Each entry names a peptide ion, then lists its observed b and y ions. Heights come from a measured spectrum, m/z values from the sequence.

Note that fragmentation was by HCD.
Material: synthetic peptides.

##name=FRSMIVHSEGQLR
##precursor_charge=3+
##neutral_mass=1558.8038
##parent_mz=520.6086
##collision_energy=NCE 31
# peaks
175.1190  11 [y1]; 261.6283  2 [b4++]; 288.2030  2 [y2]; 304.1768  5 [b2]
345.1825  1 [y6++]; 413.7119  43 [y7++]; 436.2340  25 [b7++]; 463.2462  5 [y8++]
473.2831  23 [y4]; 479.7500  14 [b8++]; 519.7881  1 [y9++]; 522.2493  11 [b4]
544.2713  5 [b9++]; 572.7820  2 [b10++]; 602.3256  28 [y5]; 628.8244  6 [y11++]
635.3334  37 [b5]; 636.8113  6 [b11++]; 689.3577  100 [y6]; 693.3533  3 [b12++]
734.4018  82 [b6]; 826.4166  25 [y7]; 871.4607  2 [b7]; 925.4850  3 [y8]
$$$$

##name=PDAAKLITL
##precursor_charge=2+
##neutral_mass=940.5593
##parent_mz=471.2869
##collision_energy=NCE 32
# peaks
132.1019  62 [y1]; 213.0870  70 [b2]; 233.1496  100 [y2]; 284.1241  34 [b3]
298.6738  9 [b6++]; 355.1612  39 [b4]; 355.2158  7 [b7++]; 483.2562  34 [b5]
587.4127  13 [y5]; 596.3402  62 [b6]; 658.4498  11 [y6]; 709.4243  30 [b7]
729.4869  20 [y7]; 810.4720  11 [b8]; 844.5139  28 [y8]
$$$$

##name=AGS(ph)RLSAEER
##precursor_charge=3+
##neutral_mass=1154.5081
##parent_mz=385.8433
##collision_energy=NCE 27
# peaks
129.0659  13 [b2]; 175.1190  37 [y1]; 226.5863  3 [b4++]; 252.6243  5 [y4++]
296.1403  5 [y5++]; 304.1616  94 [y2]; 326.6443  3 [b6++]; 430.7329  7 [y7++]
433.2041  81 [y3]; 452.1653  7 [b4]; 504.2412  100 [y4]; 514.2321  8 [y8++]
542.7428  5 [y9++]; 565.2494  5 [b5]; 591.2733  58 [y5]; 652.2814  4 [b6]
704.3574  11 [y6]
$$$$

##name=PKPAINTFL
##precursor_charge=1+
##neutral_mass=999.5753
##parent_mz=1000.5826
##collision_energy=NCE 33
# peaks
226.1550  37 [b2]; 279.1703  10 [y2]; 323.2078  4 [b3]; 394.2449  15 [b4]
494.2609  7 [y4]; 507.3289  29 [b5]; 607.3450  6 [y5]; 621.3719  14 [b6]
722.4196  20 [b7]; 775.4349  100 [y7]; 869.4880  25 [b8]; 903.5298  19 [y8]
$$$$

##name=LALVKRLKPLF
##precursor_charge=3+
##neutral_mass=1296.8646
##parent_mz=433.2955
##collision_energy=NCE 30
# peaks
166.0863  25 [y1]; 185.1284  18 [b2]; 279.1703  3 [y2]; 298.2125  2 [b3]
376.2231  16 [y3]; 451.3027  8 [y7++]; 461.8317  2 [b8++]; 500.8369  23 [y8++]
510.3580  30 [b9++]; 557.3790  67 [y9++]; 592.8975  100 [y10++]; 773.5032  2 [y6]
901.5982  6 [y7]; 922.6560  2 [b8]; 1000.6666  3 [y8]
$$$$

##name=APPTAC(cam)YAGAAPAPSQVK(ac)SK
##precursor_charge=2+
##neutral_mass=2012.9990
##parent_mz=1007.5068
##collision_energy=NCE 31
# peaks
169.0972  18 [b2]; 234.1448  4 [y2]; 367.1976  19 [b4]; 404.2504  21 [y3]
438.2347  13 [b5]; 503.3188  11 [y4]; 598.2654  10 [b6]; 631.3774  3 [y5]
761.3287  20 [b7]; 815.4622  64 [y7]; 832.3658  17 [b8]; 886.4993  4 [y8]
889.3873  15 [b9]; 960.4244  30 [b10]; 971.9882  49 [y19++]; 983.5520  100 [y9]
1031.4615  32 [b11]; 1054.5891  41 [y10]; 1125.6262  7 [y11]; 1128.5143  7 [b12]
1182.6477  36 [y12]; 1199.5514  7 [b13]; 1253.6848  26 [y13]; 1416.7482  9 [y14]
1576.7788  7 [y15]; 1845.9164  11 [y18]
$$$$

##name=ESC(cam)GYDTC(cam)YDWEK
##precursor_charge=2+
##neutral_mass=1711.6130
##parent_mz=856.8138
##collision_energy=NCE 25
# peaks
147.1128  11 [y1]; 217.0819  5 [b2]; 276.1554  15 [y2]; 377.1125  8 [b3]
434.1340  5 [b4]; 462.2347  23 [y3]; 577.2617  26 [y4]; 597.1973  9 [b5]
640.2504  2 [y9++]; 712.2243  4 [b6]; 740.3250  20 [y5]; 748.7765  50 [y11++]
792.2925  6 [y12++]; 813.2720  2 [b7]; 900.3557  33 [y6]; 1001.4033  46 [y7]
1116.4303  100 [y8]; 1136.3660  1 [b9]; 1251.3928  3 [b10]; 1279.4935  28 [y9]
1336.5150  56 [y10]; 1496.5457  7 [y11]
$$$$

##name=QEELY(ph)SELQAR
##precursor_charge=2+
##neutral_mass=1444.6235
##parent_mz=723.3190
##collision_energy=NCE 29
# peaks
175.1190  23 [y1]; 246.1561  31 [y2]; 258.1085  44 [b2]; 374.2146  31 [y3]
387.1510  12 [b3]; 487.2987  33 [y4]; 530.2472  35 [y8++]; 616.3413  14 [y5]
703.3734  100 [y6]; 1059.4871  44 [y8]; 1188.5297  16 [y9]
$$$$

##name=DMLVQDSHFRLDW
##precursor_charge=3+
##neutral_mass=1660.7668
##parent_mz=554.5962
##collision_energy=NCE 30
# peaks
205.0972  13 [y1]; 247.0747  57 [b2]; 320.1241  5 [y2]; 360.1588  16 [b3]
433.2082  1 [y3]; 437.2219  4 [y6++]; 459.2272  2 [b4]; 480.7379  12 [y7++]
538.2514  10 [y8++]; 589.3093  9 [y4]; 602.2807  46 [y9++]; 651.8149  100 [y10++]
708.3569  99 [y11++]; 736.3777  17 [y5]; 773.8772  2 [y12++]; 873.4366  8 [y6]
960.4686  10 [y7]; 1075.4956  18 [y8]; 1203.5542  10 [y9]
$$$$

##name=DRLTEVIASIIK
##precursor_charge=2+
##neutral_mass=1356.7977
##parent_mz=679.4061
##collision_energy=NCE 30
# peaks
147.1128  56 [y1]; 260.1969  62 [y2]; 272.1353  6 [b2]; 357.6927  4 [b6++]
373.2809  7 [y3]; 385.2194  1 [b3]; 414.2347  21 [b7++]; 449.7533  28 [b8++]
460.3130  15 [y4]; 486.2671  1 [b4]; 493.2693  20 [b9++]; 531.3501  12 [y5]
615.3097  11 [b5]; 621.8926  100 [y11++]; 644.4341  6 [y6]; 714.3781  24 [b6]
743.5026  6 [y7]; 827.4622  23 [b7]; 898.4993  25 [b8]; 973.5928  6 [y9]
985.5313  60 [b9]; 1086.6769  7 [y10]; 1098.6154  100 [b10]; 1211.6995  50 [b11]
$$$$

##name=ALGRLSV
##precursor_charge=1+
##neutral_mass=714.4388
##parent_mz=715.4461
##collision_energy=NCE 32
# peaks
185.1284  38 [b2]; 205.1183  6 [y2]; 242.1499  7 [b3]; 318.2024  6 [y3]
398.2510  100 [b4]; 474.3035  5 [y4]; 511.3351  19 [b5]; 531.3250  12 [y5]
598.3671  23 [b6]
$$$$

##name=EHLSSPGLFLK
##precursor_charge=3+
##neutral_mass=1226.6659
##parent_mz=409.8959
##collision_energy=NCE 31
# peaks
147.1128  82 [y1]; 260.1969  47 [y2]; 267.1088  100 [b2]; 337.7154  44 [y6++]
380.1928  71 [b3]; 407.2653  36 [y3]; 520.3494  25 [y4]; 554.2569  24 [b5]
577.3708  82 [y5]; 674.4236  28 [y6]
$$$$